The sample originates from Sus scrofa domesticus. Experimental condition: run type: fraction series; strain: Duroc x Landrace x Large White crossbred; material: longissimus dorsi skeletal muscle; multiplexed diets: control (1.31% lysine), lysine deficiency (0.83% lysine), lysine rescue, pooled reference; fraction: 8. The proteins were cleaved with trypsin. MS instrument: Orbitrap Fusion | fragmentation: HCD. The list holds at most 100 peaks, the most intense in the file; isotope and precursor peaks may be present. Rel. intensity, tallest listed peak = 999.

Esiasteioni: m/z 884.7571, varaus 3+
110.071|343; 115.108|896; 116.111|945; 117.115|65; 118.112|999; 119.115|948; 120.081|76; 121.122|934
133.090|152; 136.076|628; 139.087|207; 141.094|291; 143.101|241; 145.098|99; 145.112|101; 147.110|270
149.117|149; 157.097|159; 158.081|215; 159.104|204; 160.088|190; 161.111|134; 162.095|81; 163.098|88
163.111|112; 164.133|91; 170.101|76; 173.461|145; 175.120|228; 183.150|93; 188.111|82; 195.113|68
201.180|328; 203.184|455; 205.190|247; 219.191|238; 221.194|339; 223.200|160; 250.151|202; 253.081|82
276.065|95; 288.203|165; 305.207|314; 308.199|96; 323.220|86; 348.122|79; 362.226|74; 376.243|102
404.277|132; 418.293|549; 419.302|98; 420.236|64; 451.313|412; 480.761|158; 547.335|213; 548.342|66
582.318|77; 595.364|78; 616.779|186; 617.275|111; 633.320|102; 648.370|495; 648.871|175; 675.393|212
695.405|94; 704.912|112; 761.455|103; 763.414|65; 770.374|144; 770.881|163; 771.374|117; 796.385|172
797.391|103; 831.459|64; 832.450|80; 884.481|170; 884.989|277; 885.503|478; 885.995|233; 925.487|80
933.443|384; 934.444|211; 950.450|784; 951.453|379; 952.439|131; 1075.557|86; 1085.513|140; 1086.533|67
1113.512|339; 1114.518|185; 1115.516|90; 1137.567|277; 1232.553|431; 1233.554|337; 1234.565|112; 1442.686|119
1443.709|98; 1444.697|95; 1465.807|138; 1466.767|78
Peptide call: (itraq8)-IEQC(cam)DYPPLPSDHYSEELR
Reliability: 99%
Not ruled out: none
Elemental formula: C109[13C]7H174N29[15N]O39S
Precursor mass error: +0.5 ppm
Share of listed intensity explained: 51%
Backbone bonds with an ion: 12 of 18
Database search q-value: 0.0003
Protein's organism: Sus scrofa
Stretches of unproven order: C4-D5, P8-L9, P10-D12, S15-E17
Peaks accounted for: immonium H = 110.071; tag reporter = 115.108; tag reporter = 116.111; tag reporter = 117.115; tag reporter = 118.112; tag reporter = 119.115; tag reporter = 121.122; immonium Y = 136.076; y1 = 175.120; y2 = 288.203; b1 = 418.293; b2 = 547.335; b2 isotope = 548.342; y10 2+ = 616.779; y10 2+ isotope = 617.275; y5 = 633.320; b3 = 675.393; y13 2+ = 770.374; y13 2+ isotope = 770.881; y6 = 796.385; y6 isotope = 797.391; y7 = 933.443; y7 isotope = 934.444; b5 = 950.450; b5 isotope = 951.453; b6 = 1113.512; b6 isotope = 1114.518; b6 2nd isotope = 1115.516; y10 = 1232.553; y10 isotope = 1233.554; y10 2nd isotope = 1234.565; y12 = 1442.686